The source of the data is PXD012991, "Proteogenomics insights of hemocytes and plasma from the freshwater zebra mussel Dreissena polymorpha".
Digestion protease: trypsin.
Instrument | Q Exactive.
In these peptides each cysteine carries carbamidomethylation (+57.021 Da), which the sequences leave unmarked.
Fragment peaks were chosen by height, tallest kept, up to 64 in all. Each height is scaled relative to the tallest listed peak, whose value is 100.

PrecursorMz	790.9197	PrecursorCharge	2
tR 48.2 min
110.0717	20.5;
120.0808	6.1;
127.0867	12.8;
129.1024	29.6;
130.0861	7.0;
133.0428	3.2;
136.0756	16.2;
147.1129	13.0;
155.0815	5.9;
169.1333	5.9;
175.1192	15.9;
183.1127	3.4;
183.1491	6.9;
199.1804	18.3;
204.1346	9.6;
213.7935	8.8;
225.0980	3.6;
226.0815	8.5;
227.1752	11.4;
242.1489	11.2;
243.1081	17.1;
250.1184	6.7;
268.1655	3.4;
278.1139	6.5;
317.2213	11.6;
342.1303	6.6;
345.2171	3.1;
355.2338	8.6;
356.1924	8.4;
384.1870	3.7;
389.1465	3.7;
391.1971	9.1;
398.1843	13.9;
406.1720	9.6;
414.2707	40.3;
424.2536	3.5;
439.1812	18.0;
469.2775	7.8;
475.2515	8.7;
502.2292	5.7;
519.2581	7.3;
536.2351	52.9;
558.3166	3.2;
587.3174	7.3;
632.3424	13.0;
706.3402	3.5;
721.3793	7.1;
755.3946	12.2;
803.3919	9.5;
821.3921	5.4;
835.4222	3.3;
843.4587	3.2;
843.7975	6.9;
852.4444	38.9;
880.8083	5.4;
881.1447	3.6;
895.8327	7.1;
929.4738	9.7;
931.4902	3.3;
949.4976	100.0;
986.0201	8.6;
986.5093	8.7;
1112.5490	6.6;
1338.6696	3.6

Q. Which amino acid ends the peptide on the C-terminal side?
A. Lysine, K.

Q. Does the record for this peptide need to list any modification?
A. No, none.

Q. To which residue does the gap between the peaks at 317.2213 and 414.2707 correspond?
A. For a gap of 97.0494, the match is proline (P), with residue mass 97.0528.

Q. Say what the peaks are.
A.
m/z 147.1129: y1
m/z 317.2213: y3
m/z 414.2707: y4
m/z 755.3946: y7
m/z 852.4444: y8
m/z 949.4976: y9
m/z 475.2515: y9(2+)
m/z 1112.5490: y10
m/z 227.1752: b2
m/z 355.2338: b3
m/z 469.2775: b4
m/z 632.3424: b5
m/z 129.1024: y1-18
m/z 130.0861: y1-17
m/z 835.4222: y8-17
m/z 931.4902: y9-18
m/z 199.1804: a2
m/z 242.1489: internal-LQ
m/z 243.1081: internal-QN
m/z 250.1184: internal-NY-28
m/z 268.1655: internal-PAV
m/z 278.1139: internal-NY
m/z 342.1303: internal-PED
m/z 356.1924: internal-LQN
m/z 406.1720: internal-QNY
m/z 439.1812: internal-PPED
m/z 519.2581: internal-LQNY
m/z 536.2351: internal-PPPED
m/z 136.0756: immonium Y

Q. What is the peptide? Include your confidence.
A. LLQNYPPPEDPAVK (prob. 99%)

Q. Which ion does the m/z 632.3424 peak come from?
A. You are looking at b5 at m/z 632.3424, which corresponds to the first 5 residues (LLQNY), charge 1+.

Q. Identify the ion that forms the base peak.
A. m/z 949.4976 is identified as y9, representing the last 9 residues (PPPEDPAVK), charge 1+.

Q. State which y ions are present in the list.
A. y1, y3, y4, y7, y8, y9 and y10.